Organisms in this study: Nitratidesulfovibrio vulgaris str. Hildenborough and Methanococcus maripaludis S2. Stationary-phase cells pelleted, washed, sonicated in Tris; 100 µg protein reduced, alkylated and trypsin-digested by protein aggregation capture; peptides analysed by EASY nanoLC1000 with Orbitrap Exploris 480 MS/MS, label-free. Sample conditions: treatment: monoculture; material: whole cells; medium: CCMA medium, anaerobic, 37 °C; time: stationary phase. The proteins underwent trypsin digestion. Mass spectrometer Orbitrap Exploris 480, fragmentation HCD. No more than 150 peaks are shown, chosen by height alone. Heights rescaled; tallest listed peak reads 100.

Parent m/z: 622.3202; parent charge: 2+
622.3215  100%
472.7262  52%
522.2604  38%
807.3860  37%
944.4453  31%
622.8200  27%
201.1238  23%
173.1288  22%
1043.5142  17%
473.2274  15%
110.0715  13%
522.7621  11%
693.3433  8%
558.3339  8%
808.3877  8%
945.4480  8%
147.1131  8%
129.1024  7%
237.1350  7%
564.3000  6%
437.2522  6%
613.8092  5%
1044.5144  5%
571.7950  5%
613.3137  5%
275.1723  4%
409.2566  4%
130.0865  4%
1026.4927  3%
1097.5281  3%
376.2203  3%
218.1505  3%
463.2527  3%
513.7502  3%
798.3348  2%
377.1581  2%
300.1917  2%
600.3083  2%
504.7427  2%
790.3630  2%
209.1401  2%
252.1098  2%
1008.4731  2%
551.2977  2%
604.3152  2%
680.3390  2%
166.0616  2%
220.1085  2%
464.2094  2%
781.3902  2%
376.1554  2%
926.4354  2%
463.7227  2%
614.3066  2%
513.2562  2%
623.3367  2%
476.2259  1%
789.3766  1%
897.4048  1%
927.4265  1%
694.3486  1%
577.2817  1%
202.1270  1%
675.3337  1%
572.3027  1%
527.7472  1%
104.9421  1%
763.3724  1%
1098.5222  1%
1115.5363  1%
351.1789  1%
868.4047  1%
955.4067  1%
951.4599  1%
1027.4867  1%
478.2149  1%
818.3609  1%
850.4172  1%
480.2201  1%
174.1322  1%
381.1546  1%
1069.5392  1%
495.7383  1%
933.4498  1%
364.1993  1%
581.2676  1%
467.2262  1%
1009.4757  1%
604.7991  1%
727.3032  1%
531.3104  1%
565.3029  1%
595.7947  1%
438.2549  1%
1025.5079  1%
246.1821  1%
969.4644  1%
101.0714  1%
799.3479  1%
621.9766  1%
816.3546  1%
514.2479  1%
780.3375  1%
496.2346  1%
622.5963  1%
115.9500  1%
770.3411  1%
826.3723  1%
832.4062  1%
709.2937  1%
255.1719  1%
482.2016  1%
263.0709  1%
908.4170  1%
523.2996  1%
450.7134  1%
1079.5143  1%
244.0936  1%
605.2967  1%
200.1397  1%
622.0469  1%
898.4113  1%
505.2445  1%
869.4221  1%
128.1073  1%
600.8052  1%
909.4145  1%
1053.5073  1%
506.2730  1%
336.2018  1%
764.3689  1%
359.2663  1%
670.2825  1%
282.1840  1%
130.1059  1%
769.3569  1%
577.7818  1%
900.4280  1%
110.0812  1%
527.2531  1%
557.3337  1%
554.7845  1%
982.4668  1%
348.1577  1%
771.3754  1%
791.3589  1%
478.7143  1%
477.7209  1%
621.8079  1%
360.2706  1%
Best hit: TVVHNETSTGAK (confidence 0.99)
Molecular formula: C51H86N16O20 | Intensity explained: 89% | Backbone bonds with an ion: 11 of 11 | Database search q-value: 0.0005 | Observed mass: 1242.626 Da | Cleavage: one end was not made by the enzyme
Fragment annotation: 110.0715 is Imm-H, 129.1024 is y1-H2O, 130.0865 is y1-NH3, 130.1059 is y1-H2O isotope, 147.1131 is y1, 173.1288 is a2, 174.1322 is a2 isotope, 200.1397 is y2-H2O, 201.1238 is b2, 202.1270 is b2 isotope, 209.1401 is int. VH-CO, 218.1505 is y2, 237.1350 is int. VH, 244.0936 is int. NE, 252.1098 is int. HN, 275.1723 is y3, 282.1840 is b3-H2O, 300.1917 is b3, 336.2018 is int. VVH, 351.1789 is int. VHN, 376.2203 is y4, 381.1546 is int. HNE, 409.2566 is a4, 437.2522 is b4, 438.2549 is b4 isotope, 463.2527 is y5, 463.7227 is y9-H2O++, 464.2094 is y9-NH3++, 472.7262 is y9++, 473.2274 is y9++ isotope, 480.2201 is int. VHNE, 482.2016 is int. HNET, 504.7427 is b10-H2O++, 505.2445 is b10-H2O++ isotope, 513.2562 is y10-H2O++, 513.7502 is b10++, 514.2479 is b10++ isotope, 522.2604 is y10++, 522.7621 is y10++ isotope, 523.2996 is a5, 551.2977 is b5, 564.3000 is y6, 565.3029 is y6 isotope, 571.7950 is y11++, 613.3137 is precursor-H2O++, 613.8092 is precursor-NH3++, 614.3066 is precursor-NH3++ isotope, 622.3215 is precursor++, 622.8200 is precursor++ isotope, 675.3337 is y7-H2O, 680.3390 is b6, 693.3433 is y7, 694.3486 is y7 isotope, 763.3724 is b7-H2O, 764.3689 is b7-H2O isotope, 781.3902 is b7, 789.3766 is y8-H2O, 790.3630 is y8-NH3, 807.3860 is y8, 808.3877 is y8 isotope, 926.4354 is y9-H2O, 927.4265 is y9-NH3, 944.4453 is y9, 945.4480 is y9 isotope, 951.4599 is b9-H2O, 969.4644 is b9, 1008.4731 is b10-H2O, 1009.4757 is b10-H2O isotope, 1025.5079 is y10-H2O, 1026.4927 is b10, 1043.5142 is y10, 1044.5144 is y10 isotope, 1079.5143 is b11-H2O, 1097.5281 is b11, 1098.5222 is b11 isotope